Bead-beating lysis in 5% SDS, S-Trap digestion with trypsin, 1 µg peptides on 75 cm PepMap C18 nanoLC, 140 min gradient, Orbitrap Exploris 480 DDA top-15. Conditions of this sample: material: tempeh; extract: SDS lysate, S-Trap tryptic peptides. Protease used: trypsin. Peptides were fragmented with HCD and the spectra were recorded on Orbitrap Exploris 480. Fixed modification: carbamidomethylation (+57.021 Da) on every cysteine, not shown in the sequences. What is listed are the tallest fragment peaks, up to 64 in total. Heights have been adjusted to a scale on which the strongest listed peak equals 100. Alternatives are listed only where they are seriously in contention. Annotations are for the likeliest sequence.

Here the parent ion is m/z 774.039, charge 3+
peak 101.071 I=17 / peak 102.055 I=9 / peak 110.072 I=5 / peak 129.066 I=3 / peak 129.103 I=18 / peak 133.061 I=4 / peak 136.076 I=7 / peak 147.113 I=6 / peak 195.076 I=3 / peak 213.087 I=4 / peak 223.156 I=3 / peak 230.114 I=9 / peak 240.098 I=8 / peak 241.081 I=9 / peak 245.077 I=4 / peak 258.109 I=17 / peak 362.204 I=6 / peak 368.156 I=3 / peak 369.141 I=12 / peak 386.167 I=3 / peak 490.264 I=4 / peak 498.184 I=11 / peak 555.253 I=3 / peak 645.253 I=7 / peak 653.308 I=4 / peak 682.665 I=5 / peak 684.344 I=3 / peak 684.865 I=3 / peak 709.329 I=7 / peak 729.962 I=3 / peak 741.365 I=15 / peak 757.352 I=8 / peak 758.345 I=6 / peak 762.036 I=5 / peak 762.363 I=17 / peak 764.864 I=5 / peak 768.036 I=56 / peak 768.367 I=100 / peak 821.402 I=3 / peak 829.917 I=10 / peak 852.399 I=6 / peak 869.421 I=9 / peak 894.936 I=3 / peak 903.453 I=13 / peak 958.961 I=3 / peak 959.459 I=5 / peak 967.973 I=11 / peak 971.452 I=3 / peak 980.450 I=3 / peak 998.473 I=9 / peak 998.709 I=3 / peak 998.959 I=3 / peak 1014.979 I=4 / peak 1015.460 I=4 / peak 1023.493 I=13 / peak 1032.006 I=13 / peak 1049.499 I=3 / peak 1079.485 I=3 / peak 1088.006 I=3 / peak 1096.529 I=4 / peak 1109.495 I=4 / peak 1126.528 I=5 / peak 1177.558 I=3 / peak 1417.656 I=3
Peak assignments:
147.113	y1 +K
362.204	y3 +SQ
490.264	y4 +Q
684.344	y6 +GH
741.365	y7 +G
869.421	y8 +Q
998.473	y9 +E
1126.528	y10 +Q
1417.656	y12 +YQ
709.329	y12^2
829.917	y14^2 +LK
967.973	y16^2 +EF
1032.006	y17^2 +Q
1096.529	y18^2 +E
258.109	b2 +QE
386.167	b3 +Q
903.453	b7
129.103	y1-H2O
852.399	y8-NH3
980.450	y9-H2O
1109.495	y10-NH3
555.253	y10-NH3^2
764.864	y13-NH3^2
821.402	y14-NH3^2
894.936	y15-NH3^2
958.961	y16-H2O^2
959.459	y16-NH3^2
1023.493	y17-NH3^2
1088.006	y18-NH3^2
240.098	b2-H2O
241.081	b2-NH3
368.156	b3-H2O
369.141	b3-NH3
498.184	b4-NH3
645.253	b5-NH3
757.352	b6-H2O
758.345	b6-NH3
1049.499	b8-NH3
1177.558	b9-NH3
653.308	b10-NH3^2
971.452	b16-NH3^2
101.071	a1
230.114	a2
768.036	precursor-H2O^3
768.367	precursor-NH3^3
102.055	immonium E
110.072	immonium H
136.076	immonium Y
Match: QEQEFLKYQQEQGGHQSQK
How sure: 0.99
Other candidates: -
PTMs: none
Formula: C99H150N30O35
Share of listed intensity explained: 88%
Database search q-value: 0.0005
Termini: one end was not made by the enzyme
Residues whose order the peaks leave open: E4-F5, L6-K7, Y8-Q9, G14-H15, S17-Q18